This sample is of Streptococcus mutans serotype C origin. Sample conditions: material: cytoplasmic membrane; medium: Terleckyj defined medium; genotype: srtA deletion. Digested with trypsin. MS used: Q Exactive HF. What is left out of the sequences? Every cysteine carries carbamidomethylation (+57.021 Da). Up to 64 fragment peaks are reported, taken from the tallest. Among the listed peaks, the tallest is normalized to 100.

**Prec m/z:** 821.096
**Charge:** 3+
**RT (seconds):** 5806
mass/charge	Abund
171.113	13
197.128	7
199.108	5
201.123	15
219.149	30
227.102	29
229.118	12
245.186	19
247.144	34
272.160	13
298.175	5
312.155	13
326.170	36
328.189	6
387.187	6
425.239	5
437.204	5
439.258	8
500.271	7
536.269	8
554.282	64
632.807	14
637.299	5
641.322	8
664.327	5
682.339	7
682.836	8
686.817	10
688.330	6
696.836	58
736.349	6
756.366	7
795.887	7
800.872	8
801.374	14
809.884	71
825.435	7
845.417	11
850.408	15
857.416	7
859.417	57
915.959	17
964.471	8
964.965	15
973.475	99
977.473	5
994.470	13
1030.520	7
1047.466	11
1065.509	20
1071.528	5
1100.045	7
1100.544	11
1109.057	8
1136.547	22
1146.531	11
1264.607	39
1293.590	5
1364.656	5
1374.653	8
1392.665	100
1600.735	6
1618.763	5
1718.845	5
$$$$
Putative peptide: VFVGSEHTHAAQQPEVLDITGLI
Probability: 0.99
PTMs: none
Molecular formula: C110H173N29O35
Intensity explained: 84%
Bonds covered: 13 of 22
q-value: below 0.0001
Species: Streptococcus mutans
Neutral mass: 2460.266 Da
Peak identities: internal-GL = 171.113, internal-PE-28 = 199.108, internal-EV-28 = 201.123, a2 = 219.149, internal-PE = 227.102, internal-EV = 229.118, y2 = 245.186, b2 = 247.144, internal-ITG = 272.160, internal-PEV = 326.170, internal-VLD = 328.189, internal-DITG = 387.187, internal-PEVL = 439.258, internal-PEVLD = 554.282, b12(2+) = 632.807, b13-17(2+) = 688.330, b13(2+) = 696.836, b7 = 756.366, b15-18(2+) = 800.872, b15-17(2+) = 801.374, b15(2+) = 809.884, b16-18(2+) = 850.408, b8 = 857.416, b16(2+) = 859.417, b17(2+) = 915.959, b18-18(2+) = 964.471, b18-17(2+) = 964.965, b18(2+) = 973.475, b9 = 994.470, b10 = 1065.509, b20-18(2+) = 1071.528, b21-18(2+) = 1100.045, b21-17(2+) = 1100.544, b21(2+) = 1109.057, b11 = 1136.547, b12 = 1264.607, b13-18 = 1374.653, b13 = 1392.665, b15-18 = 1600.735, b15 = 1618.763